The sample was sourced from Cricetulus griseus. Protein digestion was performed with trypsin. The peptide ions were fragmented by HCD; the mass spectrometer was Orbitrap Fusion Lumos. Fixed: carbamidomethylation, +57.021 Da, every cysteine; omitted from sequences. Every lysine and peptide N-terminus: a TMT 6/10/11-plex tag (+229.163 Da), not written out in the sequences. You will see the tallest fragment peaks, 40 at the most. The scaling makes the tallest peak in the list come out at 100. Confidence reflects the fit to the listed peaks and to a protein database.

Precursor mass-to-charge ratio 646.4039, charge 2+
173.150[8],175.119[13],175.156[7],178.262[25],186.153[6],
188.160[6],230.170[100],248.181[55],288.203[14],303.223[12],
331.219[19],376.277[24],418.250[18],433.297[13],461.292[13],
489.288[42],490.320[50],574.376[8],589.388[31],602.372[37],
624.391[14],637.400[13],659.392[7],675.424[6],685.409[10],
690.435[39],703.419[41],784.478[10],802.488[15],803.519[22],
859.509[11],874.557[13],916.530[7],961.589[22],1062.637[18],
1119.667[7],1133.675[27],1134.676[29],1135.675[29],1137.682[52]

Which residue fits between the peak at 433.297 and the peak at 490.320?
Observed difference: 57.023. Matching residue: glycine (G). Residue mass: 57.021.

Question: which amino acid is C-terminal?
K = lysine.

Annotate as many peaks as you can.
cleaved tag (230.170) | y3 (490.320) | b3 (489.288) | b5 (703.419) | y5 (690.435) | b4 (602.372) | y4 (589.388) | y1 (376.277) | y8 (961.589) | y6 (803.519) | b1 (331.219) | b2 (418.250) | b6 (802.488) | a3 (461.292) | y2 (433.297) | y7 (874.557) | parent-H2O 2+ (637.400) | a1 (303.223) | b7 (859.509) | b5-H2O (685.409) | b6-H2O (784.478) | a4 (574.376) | b8 (916.530) | a5 (675.424)

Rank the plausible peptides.
- TSALTVGGK (confident)